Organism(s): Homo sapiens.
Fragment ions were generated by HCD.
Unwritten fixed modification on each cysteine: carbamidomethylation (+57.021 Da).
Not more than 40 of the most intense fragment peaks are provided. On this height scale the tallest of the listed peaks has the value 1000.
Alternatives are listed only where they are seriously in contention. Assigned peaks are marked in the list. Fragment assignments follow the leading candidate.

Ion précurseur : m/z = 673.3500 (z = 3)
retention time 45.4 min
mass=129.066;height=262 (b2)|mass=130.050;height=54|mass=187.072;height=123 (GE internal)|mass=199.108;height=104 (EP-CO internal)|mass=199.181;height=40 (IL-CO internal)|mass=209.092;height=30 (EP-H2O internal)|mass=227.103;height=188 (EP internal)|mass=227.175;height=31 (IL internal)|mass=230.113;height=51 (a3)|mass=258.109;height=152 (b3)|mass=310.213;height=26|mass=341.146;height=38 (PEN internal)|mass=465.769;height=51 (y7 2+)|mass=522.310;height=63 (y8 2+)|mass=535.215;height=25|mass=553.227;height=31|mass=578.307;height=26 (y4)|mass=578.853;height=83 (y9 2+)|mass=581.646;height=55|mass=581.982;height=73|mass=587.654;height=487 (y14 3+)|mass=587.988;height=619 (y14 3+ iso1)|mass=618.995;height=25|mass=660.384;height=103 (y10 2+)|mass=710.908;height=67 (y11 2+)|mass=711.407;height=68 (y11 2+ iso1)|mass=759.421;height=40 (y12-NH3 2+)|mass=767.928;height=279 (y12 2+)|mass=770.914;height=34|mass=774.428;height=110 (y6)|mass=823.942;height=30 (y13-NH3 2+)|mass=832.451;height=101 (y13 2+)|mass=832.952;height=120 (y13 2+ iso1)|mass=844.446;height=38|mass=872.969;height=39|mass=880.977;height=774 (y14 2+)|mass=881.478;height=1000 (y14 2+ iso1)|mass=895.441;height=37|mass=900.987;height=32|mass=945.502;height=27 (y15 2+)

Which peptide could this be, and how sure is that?
AGEPENTYILRPVFQQR
Estimated probability: 90%